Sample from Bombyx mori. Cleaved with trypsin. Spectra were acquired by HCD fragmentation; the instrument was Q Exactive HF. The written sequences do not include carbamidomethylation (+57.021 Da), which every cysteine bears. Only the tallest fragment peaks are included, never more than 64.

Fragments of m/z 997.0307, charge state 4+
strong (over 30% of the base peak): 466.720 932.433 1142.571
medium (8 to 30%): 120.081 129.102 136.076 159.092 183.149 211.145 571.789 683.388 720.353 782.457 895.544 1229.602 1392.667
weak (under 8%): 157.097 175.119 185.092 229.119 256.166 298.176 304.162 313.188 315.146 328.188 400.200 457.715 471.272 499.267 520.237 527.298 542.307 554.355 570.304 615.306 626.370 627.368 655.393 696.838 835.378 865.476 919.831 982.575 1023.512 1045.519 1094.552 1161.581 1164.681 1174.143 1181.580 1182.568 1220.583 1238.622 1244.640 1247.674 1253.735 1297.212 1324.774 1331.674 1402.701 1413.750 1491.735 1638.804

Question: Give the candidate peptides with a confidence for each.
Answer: GVVGWALVLSSLAAWIYMAMKVFVYSPIPDSLSEER
Confidence: confident
Lower-ranked matches: n/a

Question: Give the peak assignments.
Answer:
- F immonium, 120.081
- a2, 129.102
- Y immonium, 136.076
- b2, 157.097
- W immonium, 159.092
- y1, 175.119
- internal-PI-CO, 183.149
- internal-SP, 185.092
- internal-PI, 211.145
- b3, 256.166
- internal-SPI, 298.176
- y2, 304.162
- b4, 313.188
- internal-GWA, 315.146
- y8-H2O++, 457.715
- y8++, 466.720
- a5, 471.272
- b5, 499.267
- y4, 520.237
- a6, 542.307
- b6, 570.304
- y10++, 571.789
- y11++, 615.306
- a7, 655.393
- b7, 683.388
- y12++, 696.838
- y6, 720.353
- b8, 782.457
- y7, 835.378
- b9, 895.544
- y8, 932.433
- b10, 982.575
- y9, 1045.519
- y10, 1142.571
- b12-H2O, 1164.681
- b22++, 1174.143
- y20++, 1181.580
- y11, 1229.602
- b23++, 1247.674
- b13, 1253.735
- b24++, 1297.212
- b14, 1324.774
- y12, 1392.667
- b26-NH3++, 1413.750
- y13, 1491.735
- y14, 1638.804

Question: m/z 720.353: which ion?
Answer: What appears at m/z 720.353 is y6, namely the last 6 residues (SLSEER), charge 1+.

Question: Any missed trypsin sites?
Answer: The number of missed sites is 1: after K21.